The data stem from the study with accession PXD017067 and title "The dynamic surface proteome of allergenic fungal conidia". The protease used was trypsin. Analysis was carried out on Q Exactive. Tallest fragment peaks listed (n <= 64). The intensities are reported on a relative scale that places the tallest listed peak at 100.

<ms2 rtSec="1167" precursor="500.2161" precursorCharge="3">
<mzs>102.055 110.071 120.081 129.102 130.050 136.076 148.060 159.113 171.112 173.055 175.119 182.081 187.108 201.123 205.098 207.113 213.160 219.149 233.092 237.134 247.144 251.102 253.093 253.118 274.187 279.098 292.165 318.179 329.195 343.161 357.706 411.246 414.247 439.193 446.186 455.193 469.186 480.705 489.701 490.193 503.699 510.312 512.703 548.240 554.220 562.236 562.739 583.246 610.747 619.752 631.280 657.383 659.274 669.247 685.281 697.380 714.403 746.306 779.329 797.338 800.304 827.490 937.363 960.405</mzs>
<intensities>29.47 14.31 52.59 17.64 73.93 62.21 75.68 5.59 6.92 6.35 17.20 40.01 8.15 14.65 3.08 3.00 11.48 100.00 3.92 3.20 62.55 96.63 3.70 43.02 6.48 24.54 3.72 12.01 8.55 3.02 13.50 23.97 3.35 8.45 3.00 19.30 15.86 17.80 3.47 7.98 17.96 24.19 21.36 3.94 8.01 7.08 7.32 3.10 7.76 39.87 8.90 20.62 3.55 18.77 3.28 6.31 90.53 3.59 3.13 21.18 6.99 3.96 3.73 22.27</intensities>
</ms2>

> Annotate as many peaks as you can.
mz,ion
148.060,y1
279.098,b2
685.281,b5
800.304,b6
937.363,b7
469.186,b7^2
512.703,b8^2
562.236,b9^2
619.752,b10^2
130.050,y1-18
503.699,b8-18^2
610.747,b10-18^2
251.102,a2
439.193,internal DHSV
102.055,immonium E
110.071,immonium H
136.076,immonium Y
562.739,b9^2 M+1

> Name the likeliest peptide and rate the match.
DYYKDDHSVDIE
How sure: 99%

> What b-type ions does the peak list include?
b2, b5, b6, b7, b8, b9 and b10.

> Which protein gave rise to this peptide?
GPI anchored protein, putative (AFUA_4G09600, Q4WPK6, Aspergillus fumigatus), residues 303 to 314.

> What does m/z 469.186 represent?
What appears at m/z 469.186 is b7^2, namely the first 7 residues (DYYKDDH), charge 2+.